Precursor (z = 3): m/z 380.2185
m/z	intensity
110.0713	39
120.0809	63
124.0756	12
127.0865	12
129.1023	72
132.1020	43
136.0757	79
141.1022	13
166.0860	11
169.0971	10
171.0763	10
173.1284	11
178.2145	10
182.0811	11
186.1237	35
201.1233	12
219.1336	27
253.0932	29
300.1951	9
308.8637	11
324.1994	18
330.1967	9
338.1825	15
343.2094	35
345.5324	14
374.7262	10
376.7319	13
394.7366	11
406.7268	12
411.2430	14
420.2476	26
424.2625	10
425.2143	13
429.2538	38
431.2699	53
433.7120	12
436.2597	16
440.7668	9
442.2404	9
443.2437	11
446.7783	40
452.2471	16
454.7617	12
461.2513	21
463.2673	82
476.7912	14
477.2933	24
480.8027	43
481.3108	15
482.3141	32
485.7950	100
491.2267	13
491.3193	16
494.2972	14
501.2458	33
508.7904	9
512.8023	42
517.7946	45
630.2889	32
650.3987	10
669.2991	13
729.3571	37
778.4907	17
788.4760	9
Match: NVM[Oxidation]KRKFSL, probability 0.99
Mods: oxidation on M3; Formula: C50H87N15O13S; Mass error: +0.7 ppm; Matched intensity: 29%; Bonds covered: 7 of 8; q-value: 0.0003; From protein: Supervillin (SVIL, O95425); Order not fixed by the main ion series: K6-F7
Peak identities:
* 120.0809 = F immonium
* 132.1020 = y1+
* 186.1237 = a2+
* 201.1233 = y2-H2O+
* 219.1336 = y2+
* 431.2699 = y7-CH4SO++
* 452.2471 = b7-NH3++
* 463.2673 = y7++
* 480.8027 = y8-CH4SO++
* 494.2972 = y4+
* 512.8023 = y8++
* 650.3987 = y5+
* 778.4907 = y6+

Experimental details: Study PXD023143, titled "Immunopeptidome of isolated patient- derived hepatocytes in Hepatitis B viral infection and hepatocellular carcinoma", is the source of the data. Species of origin: Homo sapiens. Recorded for this sample: extract: HLA-I bound peptides (immunoprecipitation). The peptides went into the measurement without being digested by a protease. Instrument: Orbitrap Fusion Lumos; fragmentation: HCD.